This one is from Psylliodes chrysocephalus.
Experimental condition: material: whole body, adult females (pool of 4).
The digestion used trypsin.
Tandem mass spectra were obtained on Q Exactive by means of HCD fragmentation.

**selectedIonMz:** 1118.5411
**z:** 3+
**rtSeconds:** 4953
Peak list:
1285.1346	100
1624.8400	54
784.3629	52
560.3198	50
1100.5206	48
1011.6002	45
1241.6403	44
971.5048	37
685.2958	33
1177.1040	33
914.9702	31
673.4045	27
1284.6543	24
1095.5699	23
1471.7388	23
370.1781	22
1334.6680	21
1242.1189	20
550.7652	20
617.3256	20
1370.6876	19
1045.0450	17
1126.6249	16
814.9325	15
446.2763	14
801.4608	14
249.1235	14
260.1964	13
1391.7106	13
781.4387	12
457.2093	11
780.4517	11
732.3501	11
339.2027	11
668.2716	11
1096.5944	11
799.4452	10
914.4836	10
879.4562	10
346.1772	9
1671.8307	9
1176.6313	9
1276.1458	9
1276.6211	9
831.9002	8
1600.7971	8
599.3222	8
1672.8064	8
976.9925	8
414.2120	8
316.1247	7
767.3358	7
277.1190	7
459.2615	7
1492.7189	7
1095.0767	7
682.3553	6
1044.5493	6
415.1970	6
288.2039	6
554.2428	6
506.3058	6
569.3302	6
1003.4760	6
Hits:
  TFPISATVSGGESATFEAETEDDPLQINWLK [99%]
Modifications: none
Share of listed intensity explained: 33%
Bond coverage: 16 of 30
Organism: Psylliodes chrysocephalus
Measured neutral mass: 3352.601 Da
Ions assigned:
y4: 560.3198
y8: 1011.6002
y10: 1241.6403
y5: 673.4045
y12: 1471.7388
b6: 617.3256
y11: 1370.6876
y9: 1126.6249
y3: 446.2763
y6: 801.4608
b2: 249.1235
y2: 260.1964
internal PLQ: 339.2027
b8-H2O: 799.4452
b3: 346.1772
y14: 1671.8307
y13: 1600.7971
b6-H2O: 599.3222
internal INW: 414.2120
b4: 459.2615
y8^2: 506.3058
internal PISATV: 569.3302